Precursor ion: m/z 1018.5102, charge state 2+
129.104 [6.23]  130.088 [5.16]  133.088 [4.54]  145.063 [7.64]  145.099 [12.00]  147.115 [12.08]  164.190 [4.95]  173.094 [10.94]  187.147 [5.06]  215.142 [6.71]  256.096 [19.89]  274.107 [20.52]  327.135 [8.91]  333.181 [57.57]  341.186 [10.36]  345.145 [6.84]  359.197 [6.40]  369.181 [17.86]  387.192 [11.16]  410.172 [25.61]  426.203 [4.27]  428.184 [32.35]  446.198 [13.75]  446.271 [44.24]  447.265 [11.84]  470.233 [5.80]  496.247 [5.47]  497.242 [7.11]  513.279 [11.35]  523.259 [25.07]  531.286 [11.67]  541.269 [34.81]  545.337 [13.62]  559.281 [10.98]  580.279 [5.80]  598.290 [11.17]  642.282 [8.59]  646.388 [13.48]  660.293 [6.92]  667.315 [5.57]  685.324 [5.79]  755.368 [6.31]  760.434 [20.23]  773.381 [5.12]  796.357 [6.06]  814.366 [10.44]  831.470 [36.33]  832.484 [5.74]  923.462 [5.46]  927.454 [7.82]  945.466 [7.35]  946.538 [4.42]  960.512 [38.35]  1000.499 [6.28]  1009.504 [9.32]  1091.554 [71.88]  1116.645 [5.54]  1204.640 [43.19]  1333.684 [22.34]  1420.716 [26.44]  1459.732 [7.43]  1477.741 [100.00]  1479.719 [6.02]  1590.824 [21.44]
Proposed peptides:
1. TAN(deam)GTIGSEIMEANTVIGEK: very strong, 98%
Modifications: deamidation on N3
Chemical formula: C84H142N22O34S
Theoretical neutral mass: 2034.9780 Da
Error: +13.7 ppm
Bond coverage: 16 of 19
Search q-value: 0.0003
Order not shown by the fragments: T1-A2, N3-G4, G18-E19
Fragment assignments: 129.104 y1-H2O, 130.088 y1-NH3, 145.063 int GS, 145.099 a2, 147.115 y1, 173.094 b2, 187.147 int TI-CO, 215.142 int TI, 256.096 int N(deam)GT-H2O, 274.107 int N(deam)GT, 327.135 b4-H2O, 333.181 y3, 345.145 b4, 359.197 int TIGS, 387.192 int N(deam)GTI, 428.184 b5-H2O, 446.198 b5, 446.271 y4, 531.286 a6, 541.269 b6-H2O, 545.337 y5, 559.281 b6, 598.290 b7-H2O, 646.388 y6, 685.324 b8-H2O, 760.434 y7, 814.366 b9-H2O, 831.470 y8, 923.462 y18-H2O++, 927.454 b10-H2O, 945.466 b10, 960.512 y9, 1009.504 prec-H2O++, 1091.554 y10, 1204.640 y11, 1333.684 y12, 1420.716 y13, 1459.732 y14-H2O, 1477.741 y14, 1590.824 y15

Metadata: The proteins underwent trypsin digestion. Note that the data were acquired on Q Exactive HF-X with HCD fragmentation.